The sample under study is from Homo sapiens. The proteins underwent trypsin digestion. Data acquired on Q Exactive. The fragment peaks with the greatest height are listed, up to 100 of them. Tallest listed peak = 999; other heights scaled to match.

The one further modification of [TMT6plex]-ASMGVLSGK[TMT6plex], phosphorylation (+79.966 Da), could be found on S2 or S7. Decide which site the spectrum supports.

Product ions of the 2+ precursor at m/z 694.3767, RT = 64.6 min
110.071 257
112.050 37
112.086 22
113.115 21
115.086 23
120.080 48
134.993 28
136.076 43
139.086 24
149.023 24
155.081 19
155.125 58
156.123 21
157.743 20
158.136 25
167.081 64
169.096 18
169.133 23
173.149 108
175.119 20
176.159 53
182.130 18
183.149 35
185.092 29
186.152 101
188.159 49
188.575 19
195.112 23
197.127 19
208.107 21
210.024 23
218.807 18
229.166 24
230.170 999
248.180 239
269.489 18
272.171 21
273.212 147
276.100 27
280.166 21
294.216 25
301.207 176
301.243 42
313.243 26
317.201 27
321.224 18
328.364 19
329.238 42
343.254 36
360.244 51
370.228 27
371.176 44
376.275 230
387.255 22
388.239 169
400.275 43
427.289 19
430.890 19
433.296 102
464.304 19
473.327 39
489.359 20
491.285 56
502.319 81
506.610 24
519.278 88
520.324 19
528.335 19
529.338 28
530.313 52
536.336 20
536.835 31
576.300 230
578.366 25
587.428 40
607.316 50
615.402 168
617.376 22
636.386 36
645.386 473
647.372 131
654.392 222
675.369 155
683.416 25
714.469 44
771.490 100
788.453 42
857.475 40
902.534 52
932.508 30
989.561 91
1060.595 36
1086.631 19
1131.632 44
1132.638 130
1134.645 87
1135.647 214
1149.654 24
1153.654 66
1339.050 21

Placement on S7 fits b2+ at 388.239, b4+ at 576.300 and b5+ at 675.369; placement on S2 does not. It is on S7, making the peptide [TMT6plex]-ASMGVLS[Phospho]GK[TMT6plex].

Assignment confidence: 0.99
Ions assigned:
cleaved tag	230.170
precursor-H3PO4++	645.386
y1+	376.275
b4+	576.300
b1+	301.207
b2+	388.239
y4-H3PO4+	615.402
b5+	675.369
a1+	273.212
a5+	647.372
y2+	433.296
y6-H3PO4+	771.490
y8-H3PO4+	989.561
b3+	519.278
y3-H3PO4+	502.319
a3+	491.285
y7-H3PO4+	902.534
a2+	360.244
y5-H3PO4+	714.469
b6+	788.453
b7-H3PO4+	857.475
int(SMG)	276.100
b2-H2O+	370.228